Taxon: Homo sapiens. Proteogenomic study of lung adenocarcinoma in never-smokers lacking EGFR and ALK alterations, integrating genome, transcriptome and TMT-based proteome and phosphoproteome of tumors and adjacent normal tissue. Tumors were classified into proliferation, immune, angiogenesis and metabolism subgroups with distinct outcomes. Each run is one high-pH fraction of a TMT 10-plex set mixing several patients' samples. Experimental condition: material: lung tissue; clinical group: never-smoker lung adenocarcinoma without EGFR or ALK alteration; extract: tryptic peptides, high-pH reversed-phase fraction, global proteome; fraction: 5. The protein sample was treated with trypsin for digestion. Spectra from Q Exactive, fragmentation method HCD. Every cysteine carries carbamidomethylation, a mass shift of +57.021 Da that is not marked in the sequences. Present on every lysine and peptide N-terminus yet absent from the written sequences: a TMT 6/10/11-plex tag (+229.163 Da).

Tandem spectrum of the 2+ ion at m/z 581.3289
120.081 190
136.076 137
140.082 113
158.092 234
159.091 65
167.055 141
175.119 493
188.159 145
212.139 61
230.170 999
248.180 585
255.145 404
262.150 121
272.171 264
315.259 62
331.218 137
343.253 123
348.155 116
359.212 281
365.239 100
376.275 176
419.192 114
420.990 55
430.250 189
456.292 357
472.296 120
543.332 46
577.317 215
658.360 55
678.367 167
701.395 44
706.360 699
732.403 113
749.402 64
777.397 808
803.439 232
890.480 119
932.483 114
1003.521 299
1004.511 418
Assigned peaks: 175.119: y1 | 272.171: y2 | 456.292: y4 | 732.403: y6 | 803.439: y7 | 359.212: b1 | 430.250: b2 | 577.317: b3 | 706.360: b4 | 777.397: b5 | 890.480: b6 | 158.092: y1-NH3 | 255.145: y2-NH3 | 331.218: a1 | 678.367: a4 | 749.402: a5 | 348.155: int AFE | 419.192: int AFEA | 120.081: immonium F | 230.170: cleaved tag
Proposed sequence: EAFEAIPR
ID confidence: 99%
Elemental formula: C50[13C]4H85N12[15N]O15
Theoretical neutral mass: 1160.6393 Da
Mass error: +3.4 ppm
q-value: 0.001
Species: Homo sapiens
Precursor neutral mass: 1160.643 Da
Order taken from the database: none